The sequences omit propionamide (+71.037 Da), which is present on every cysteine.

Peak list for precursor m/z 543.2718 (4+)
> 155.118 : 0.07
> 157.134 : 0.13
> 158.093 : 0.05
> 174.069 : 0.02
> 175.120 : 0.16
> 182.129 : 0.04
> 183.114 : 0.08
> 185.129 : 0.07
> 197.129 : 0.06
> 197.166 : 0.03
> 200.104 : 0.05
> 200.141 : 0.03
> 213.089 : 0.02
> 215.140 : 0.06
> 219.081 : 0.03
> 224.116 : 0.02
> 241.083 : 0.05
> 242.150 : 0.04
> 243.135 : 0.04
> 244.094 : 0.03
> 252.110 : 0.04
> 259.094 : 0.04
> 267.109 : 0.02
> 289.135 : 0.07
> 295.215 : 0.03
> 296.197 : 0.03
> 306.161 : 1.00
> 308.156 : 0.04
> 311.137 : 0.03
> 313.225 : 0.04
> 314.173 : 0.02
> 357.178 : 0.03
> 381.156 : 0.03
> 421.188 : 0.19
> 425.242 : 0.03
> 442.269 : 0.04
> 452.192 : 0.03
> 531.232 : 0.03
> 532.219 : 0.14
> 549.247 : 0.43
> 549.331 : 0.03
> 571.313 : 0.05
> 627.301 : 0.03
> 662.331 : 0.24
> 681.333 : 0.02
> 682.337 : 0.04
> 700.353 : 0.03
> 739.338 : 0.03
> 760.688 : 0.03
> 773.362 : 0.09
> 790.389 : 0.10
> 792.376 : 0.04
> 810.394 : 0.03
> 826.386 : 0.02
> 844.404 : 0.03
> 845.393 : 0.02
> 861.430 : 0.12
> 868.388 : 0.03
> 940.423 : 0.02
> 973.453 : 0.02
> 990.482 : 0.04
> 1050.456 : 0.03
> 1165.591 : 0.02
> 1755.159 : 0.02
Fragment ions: y1 +R at 175.120; y2 +M at 306.161; y3 +D at 421.188; y4 +Q at 549.247; y5 +I at 662.331; y6 +Q at 790.389; y7 +A at 861.430; y8 +E at 990.482; y17 3+ at 681.333; b2 +KA at 200.141; b3 +L at 313.225; b4 +E at 442.269; b5 +E at 571.313; b6 +E at 700.353; y1-NH3 at 158.093; y2-NH3 at 289.135; y4-H2O at 531.232; y4-NH3 at 532.219; y6-NH3 at 773.362; y7-NH3 at 844.404; y8-NH3 at 973.453; b2-H2O at 182.129; b2-NH3 at 183.114; b3-H2O at 295.215; b3-NH3 at 296.197; b4-NH3 at 425.242; b6-H2O at 682.337; int(AL-CO) at 157.134; int(AL) at 185.129; int(AQ) at 200.104; int(LE-CO) at 215.140; int(NH-CO) at 224.116; int(EE-H2O) at 241.083; int(QI) at 242.150; int(LE) at 243.135; int(QD) at 244.094; int(NH) at 252.110; int(EE) at 259.094; int(HE) at 267.109; int(ALE) at 314.173; int(IQD) at 357.178; int(NHE) at 381.156; int(NHEA) at 452.192
Possible peptides:
1. KALEEETKNHEAQIQDMR 99%
Modifications: none; Calculated monoisotopic mass: 2169.0484 Da; Share of listed intensity explained: 85%; Backbone bonds with an ion: 14 of 17; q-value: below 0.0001; Source protein: Myosin-10 (MYH10, P35580); Residues the ladder does not order: T7-H10

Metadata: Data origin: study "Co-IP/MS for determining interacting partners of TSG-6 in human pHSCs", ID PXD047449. Sample source (organism): Homo sapiens. Conditions of this sample: material: primary hepatic stellate cells; treatment: vehicle (PBS); time: 2 h; extract: anti-His tag co-immunoprecipitation. Protease for the digest: trypsin. Fragmentation was carried out by HCD, with Orbitrap Fusion as the instrument.